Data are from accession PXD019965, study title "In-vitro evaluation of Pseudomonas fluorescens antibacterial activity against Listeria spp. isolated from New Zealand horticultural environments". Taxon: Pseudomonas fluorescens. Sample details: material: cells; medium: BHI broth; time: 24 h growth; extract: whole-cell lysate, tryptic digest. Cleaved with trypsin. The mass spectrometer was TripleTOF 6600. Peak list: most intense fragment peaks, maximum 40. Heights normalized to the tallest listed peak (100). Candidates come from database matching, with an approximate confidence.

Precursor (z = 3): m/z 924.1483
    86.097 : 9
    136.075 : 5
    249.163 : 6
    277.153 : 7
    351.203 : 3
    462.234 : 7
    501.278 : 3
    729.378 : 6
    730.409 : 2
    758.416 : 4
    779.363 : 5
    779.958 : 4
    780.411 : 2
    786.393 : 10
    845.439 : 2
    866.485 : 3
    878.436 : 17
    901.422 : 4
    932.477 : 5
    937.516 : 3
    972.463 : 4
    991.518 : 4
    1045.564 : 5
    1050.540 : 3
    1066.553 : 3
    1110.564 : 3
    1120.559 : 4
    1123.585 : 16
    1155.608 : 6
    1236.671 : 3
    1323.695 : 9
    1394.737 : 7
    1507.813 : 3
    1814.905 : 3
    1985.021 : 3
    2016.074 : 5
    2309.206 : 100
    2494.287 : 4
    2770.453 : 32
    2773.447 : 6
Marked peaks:
* 866.49 = y7
* 937.52 = y8
* 1066.55 = y9
* 1123.59 = y10
* 1236.67 = y11
* 1323.70 = y12
* 1394.74 = y13
* 1507.81 = y14
* 1814.91 = y16
* 1985.02 = y18
* 2309.21 = y21
* 2494.29 = y23
* 277.15 = b2
* 462.23 = b4
* 249.16 = a2
* 86.10 = Imm-L/I
* 136.08 = Imm-Y
First choice: YLGQPLNGLFC(cam)LASLGEAHQALLER
Confidence: near certain, 99%
Could also be: none close
Precursor mass error: -1.5 ppm
Intensity explained: 58%
Bond coverage: 12 of 24
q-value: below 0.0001
Residues whose order the peaks leave open: Y1-L2, G3-Q4, P5-N7, G8-L9, F10-C11, H19-R25